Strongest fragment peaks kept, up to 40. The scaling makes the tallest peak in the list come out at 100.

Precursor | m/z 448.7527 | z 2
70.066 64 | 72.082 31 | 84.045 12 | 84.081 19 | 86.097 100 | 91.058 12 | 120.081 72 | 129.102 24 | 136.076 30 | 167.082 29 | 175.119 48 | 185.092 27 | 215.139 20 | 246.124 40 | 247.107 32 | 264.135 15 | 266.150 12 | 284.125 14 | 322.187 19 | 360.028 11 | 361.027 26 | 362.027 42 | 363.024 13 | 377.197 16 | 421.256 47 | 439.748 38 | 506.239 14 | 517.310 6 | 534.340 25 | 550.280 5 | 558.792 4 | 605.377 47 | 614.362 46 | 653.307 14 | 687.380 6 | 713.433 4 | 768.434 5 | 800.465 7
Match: QYAIVFR
Estimated confidence: secure
Modifications: none; Molecular formula: C43H65N11O10; Calculated monoisotopic mass: 895.4916 Da; Intensity explained: 50%; Cleavages seen: 6 of 6; Species: Mus musculus; Neutral mass: 895.491 Da; Order taken from the database: none
Assigned peaks: {"175.119": "y1 +R", "322.187": "y2 +F", "421.256": "y3 +V", "534.340": "y4 +I", "605.377": "y5 +A", "768.434": "y6 +Y", "517.310": "y4-NH3", "264.135": "a2", "439.748": "parent-H2O^2", "72.082": "imm V", "84.045": "imm Q-NH3", "86.097": "imm L/I", "120.081": "imm F", "136.076": "imm Y"}

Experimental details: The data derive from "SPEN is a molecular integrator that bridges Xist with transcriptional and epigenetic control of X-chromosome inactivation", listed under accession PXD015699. The sample is from Mus musculus. Enzyme used for proteolysis: trypsin. Instrument: Q Exactive HF-X, HCD.